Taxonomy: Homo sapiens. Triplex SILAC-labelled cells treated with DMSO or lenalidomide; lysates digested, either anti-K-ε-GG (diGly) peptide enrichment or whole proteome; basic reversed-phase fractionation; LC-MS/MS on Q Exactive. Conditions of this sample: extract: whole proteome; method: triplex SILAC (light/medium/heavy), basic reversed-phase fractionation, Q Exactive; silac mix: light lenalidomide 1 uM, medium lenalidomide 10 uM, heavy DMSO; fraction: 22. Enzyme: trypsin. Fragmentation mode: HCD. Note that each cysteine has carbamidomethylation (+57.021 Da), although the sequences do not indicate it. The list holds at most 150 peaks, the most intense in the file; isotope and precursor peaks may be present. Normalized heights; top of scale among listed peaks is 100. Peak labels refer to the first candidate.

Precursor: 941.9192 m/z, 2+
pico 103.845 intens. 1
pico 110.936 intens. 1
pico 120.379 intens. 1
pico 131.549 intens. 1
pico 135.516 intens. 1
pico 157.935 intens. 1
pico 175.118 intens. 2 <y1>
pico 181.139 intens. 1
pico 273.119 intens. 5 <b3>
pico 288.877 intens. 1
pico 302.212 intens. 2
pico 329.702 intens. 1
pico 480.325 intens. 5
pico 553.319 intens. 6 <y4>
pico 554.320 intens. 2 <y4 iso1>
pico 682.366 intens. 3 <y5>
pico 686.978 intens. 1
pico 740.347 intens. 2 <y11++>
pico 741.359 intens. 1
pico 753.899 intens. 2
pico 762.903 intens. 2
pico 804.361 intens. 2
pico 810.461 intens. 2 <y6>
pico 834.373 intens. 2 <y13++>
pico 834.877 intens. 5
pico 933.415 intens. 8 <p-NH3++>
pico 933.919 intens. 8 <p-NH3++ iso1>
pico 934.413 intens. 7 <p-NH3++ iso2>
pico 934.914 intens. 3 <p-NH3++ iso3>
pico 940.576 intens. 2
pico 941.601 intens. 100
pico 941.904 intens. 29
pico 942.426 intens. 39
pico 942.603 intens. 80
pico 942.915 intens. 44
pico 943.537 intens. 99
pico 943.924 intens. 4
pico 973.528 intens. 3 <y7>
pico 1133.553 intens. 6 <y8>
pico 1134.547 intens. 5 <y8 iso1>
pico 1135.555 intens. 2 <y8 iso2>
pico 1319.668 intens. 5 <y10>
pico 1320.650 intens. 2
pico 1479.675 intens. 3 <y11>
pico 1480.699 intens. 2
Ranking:
1. TNGMCSVCYKEHLQR (99%)
Elemental formula: C76H123N25O25S3 | Theoretical neutral mass: 1881.8284 Da | Mass error: -2.4 ppm | Explained intensity: 14% | Bonds covered: 10 of 14 | Order not shown by the fragments: T1-N2, S6-V7, H12-Q14